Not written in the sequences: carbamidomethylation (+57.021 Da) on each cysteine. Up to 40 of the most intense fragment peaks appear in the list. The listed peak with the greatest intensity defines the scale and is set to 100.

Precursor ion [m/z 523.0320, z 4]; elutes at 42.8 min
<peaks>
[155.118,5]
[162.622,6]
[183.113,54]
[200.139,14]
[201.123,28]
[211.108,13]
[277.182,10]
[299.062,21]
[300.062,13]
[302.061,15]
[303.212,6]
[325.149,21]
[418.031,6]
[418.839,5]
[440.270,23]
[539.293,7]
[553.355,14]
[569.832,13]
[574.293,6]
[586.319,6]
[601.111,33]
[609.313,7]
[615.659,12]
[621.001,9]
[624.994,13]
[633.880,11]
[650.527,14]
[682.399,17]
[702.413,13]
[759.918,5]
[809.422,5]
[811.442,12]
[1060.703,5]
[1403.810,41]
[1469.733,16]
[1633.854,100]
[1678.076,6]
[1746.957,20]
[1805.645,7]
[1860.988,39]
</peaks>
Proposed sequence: EVNLDDHKLTLEELHRK, probability 99%
Elemental formula: C90H149N27O30
Theoretical neutral mass: 2088.0964 Da
Error: +1.2 ppm
Matched intensity: 60%
Bonds covered: 12 of 16
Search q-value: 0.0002
Protein match: Sodium/potassium-transporting ATPase subunit alpha (atp1a1b, A0A6P6KQ07)
Residues: 39-55
Measured neutral mass: 2088.099 Da
Stretches of unproven order: E1-V2, L9-L11, R16-K17
Peak labels:
m/z 201.123: a2
m/z 211.108: b2-H2O
m/z 277.182: y4²⁺
m/z 303.212: y2
m/z 325.149: b3-H2O
m/z 440.270: y3
m/z 553.355: y4
m/z 569.832: y9²⁺
m/z 574.293: b10-H2O²⁺
m/z 621.001: y15³⁺
m/z 633.880: y10²⁺
m/z 682.399: y5
m/z 702.413: y11²⁺
m/z 759.918: y12²⁺
m/z 811.442: y6
m/z 1403.810: y11
m/z 1633.854: y13
m/z 1746.957: y14
m/z 1860.988: y15

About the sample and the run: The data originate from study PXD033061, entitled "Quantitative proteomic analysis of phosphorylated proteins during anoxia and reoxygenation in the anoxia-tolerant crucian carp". Sample: Carassius carassius. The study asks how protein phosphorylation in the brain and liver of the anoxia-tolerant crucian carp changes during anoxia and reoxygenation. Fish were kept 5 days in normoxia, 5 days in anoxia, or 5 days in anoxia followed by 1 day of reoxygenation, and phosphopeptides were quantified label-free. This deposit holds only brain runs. Sample conditions: material: brain; extract: phosphopeptides (TiO2 enrichment). Proteolysis was carried out with trypsin. The measurements were made on Q Exactive.